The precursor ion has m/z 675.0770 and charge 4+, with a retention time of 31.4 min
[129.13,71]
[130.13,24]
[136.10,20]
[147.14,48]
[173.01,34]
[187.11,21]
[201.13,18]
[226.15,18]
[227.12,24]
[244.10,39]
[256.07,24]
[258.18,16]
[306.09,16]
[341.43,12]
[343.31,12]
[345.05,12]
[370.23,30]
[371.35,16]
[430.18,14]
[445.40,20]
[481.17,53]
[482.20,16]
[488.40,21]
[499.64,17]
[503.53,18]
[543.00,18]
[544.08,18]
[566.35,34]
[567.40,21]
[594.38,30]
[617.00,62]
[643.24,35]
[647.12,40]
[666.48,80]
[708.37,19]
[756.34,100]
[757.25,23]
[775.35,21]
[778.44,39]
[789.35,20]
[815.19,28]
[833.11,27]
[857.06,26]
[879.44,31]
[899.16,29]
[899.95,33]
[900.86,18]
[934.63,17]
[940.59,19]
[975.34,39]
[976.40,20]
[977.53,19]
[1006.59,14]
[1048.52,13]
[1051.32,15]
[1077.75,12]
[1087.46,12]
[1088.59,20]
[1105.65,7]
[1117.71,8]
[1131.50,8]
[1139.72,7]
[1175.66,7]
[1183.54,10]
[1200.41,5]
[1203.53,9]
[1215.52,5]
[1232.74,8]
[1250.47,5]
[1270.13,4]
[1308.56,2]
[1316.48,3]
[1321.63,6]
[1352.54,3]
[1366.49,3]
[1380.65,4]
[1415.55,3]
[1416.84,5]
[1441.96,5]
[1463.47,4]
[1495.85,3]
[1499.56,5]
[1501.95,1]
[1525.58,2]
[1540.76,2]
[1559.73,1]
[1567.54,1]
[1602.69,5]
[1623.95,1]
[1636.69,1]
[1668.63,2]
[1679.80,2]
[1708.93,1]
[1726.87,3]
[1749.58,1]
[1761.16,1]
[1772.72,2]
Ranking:
  RIPEEGEEGADVAEQEEASKGPELK (99%)
Calculated mass: 2696.2777 Da; Precursor mass error: +0.4 ppm; Intensity explained: 18%; Bond coverage: 8 of 24; Neutral mass: 2696.279 Da
Peaks accounted for: 129.13 a1 or y1-H2O, 147.14 y1, 244.10 y4^2, 879.44 y17^2, 136.10 b2^2, 940.59 b8 or y9-H2O, 708.37 y13^2, 499.64 b9^2 or y14-H2O^3, 1051.32 b10-NH3, 1087.46 y10, 1183.54 b11, 1215.52 y11, 1415.55 y13

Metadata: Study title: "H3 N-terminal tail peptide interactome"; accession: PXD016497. The specimen is from Xenopus laevis. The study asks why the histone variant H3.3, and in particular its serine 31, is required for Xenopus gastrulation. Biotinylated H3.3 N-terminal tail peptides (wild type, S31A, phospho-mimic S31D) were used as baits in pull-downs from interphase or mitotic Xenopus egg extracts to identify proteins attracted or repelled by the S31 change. The sample: material: egg extract; extract: biotinylated H3.3 N-terminal tail peptide pull-down, streptavidin beads. The peptides come from proteins digested with trypsin. Instrument = Orbitrap Fusion; fragmentation = HCD. Fragment m/z values are accurate only to about 0.5.